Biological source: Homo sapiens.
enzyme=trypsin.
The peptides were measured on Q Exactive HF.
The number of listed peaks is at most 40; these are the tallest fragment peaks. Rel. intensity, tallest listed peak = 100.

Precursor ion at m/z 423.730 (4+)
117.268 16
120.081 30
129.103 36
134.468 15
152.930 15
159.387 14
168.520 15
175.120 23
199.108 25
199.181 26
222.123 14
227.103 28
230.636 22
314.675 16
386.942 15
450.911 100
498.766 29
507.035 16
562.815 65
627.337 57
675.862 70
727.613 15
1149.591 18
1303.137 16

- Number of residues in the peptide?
  13 amino acid residues.

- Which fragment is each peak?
  175.120 y1 +R, 230.636 y3^2 +ER, 498.766 y7^2, 562.815 y8^2 +K, 627.337 y9^2 +E, 675.862 y10^2 +P, 450.911 y10^3, 222.123 y3-NH3^2, 199.181 a2, 199.108 internal-PE-CO, 227.103 internal-PE, 120.081 Imm-F

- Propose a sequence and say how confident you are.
  ILDPEKLFFEERR
ID confidence: probable